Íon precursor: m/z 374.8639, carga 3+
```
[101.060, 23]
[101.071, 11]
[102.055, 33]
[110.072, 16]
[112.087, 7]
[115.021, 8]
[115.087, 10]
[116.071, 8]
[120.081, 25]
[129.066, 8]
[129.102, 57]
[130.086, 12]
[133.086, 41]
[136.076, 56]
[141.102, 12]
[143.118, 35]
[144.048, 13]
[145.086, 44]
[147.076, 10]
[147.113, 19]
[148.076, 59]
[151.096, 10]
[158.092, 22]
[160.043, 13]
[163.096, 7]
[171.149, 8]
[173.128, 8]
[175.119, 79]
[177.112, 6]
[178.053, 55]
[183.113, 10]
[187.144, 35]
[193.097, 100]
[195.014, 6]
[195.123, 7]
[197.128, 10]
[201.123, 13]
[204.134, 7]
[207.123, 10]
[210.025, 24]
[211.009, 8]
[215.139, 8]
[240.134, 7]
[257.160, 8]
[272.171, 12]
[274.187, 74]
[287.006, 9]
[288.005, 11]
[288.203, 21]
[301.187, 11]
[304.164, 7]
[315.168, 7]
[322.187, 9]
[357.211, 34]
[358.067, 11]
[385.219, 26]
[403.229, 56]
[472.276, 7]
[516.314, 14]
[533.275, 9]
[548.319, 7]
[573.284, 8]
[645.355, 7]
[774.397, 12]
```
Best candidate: [Carbamidomethyl]-YKEELEVR
Probability: 0.70
Measured neutral mass: 1121.570 Da
Peak labels: {"y1": 175.12, "y2": 274.19, "y3": 403.23, "y4": 516.31, "y5": 645.36, "y6": 774.40, "y1-NH3": 158.09, "y2-NH3": 257.16, "y3-H2O": 385.22, "a1": 193.10, "imm E": 102.06, "imm R-NH3": 112.09, "imm Y": 136.08}

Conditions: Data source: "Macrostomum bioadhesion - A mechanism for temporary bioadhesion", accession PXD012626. The sample was sourced from Macrostomum lignano. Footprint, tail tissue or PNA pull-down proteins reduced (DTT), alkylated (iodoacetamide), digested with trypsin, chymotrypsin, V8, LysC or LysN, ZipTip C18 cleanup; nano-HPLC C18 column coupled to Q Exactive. Recorded for this sample: strain: DV1; material: adhesive footprints. The peptides result from digestion with trypsin. Which instrument and fragmentation? Q Exactive and HCD.